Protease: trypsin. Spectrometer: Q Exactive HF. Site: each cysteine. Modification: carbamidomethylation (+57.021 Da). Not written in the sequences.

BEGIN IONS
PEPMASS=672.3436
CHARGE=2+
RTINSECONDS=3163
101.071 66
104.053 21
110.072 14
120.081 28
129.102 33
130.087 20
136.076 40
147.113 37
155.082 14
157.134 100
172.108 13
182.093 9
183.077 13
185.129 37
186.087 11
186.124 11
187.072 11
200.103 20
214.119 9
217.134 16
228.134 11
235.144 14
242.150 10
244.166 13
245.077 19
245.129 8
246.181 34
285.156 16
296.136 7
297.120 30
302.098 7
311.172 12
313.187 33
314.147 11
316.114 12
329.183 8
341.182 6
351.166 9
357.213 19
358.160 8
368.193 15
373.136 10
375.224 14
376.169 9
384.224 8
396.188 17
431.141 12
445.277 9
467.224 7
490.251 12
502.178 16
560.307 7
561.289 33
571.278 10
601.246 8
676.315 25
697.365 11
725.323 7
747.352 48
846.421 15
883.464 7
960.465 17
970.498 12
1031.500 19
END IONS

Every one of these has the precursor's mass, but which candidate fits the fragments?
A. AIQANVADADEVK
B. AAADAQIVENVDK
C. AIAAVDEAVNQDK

It is A, AIQANVADADEVK.

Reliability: 99%
Annotation: y1 (147.113), y2 (246.181), y3 (375.224), y4 (490.251), y5 (561.289), y6 (676.315), y7 (747.352), y8 (846.421), y9 (960.465), y10 (1031.500), b2 (185.129), b3 (313.187), b4 (384.224), y1-H2O (129.102), y1-NH3 (130.087), y3-H2O (357.213), y11-H2O++ (571.278), a2 (157.134), internal QA-CO (172.108), internal AN (186.087), internal NV-CO (186.124), internal AD (187.072), internal QA (200.103), internal NV (214.119), internal IQ (242.150), internal DE (245.077), internal ANV (285.156), internal DAD (302.098), internal QAN (314.147), internal ADE (316.114), internal ADAD (373.136), internal DADE (431.141), imm. Q (101.071)